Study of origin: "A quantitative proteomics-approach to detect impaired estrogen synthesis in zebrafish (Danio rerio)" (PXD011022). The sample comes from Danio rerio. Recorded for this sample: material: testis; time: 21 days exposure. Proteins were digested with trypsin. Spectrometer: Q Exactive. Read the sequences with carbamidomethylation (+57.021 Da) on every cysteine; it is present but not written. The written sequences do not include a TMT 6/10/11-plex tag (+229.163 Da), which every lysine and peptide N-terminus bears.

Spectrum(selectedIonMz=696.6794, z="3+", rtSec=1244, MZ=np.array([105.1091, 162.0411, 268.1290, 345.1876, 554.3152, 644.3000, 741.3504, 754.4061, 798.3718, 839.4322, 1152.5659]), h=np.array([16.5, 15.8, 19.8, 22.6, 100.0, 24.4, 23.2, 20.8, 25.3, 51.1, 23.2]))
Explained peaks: 268.1290: PP[Oxidation]G internal; 345.1876: y3; 554.3152: b4; 644.3000: y6; 741.3504: y7; 798.3718: y8; 839.4322: b7; 1152.5659: y12
Match: GPP[Oxidation]GPMGPP[Oxidation]GLAGPP[Oxidation]GEP[Oxidation]GR
How sure: speculative
Next best: -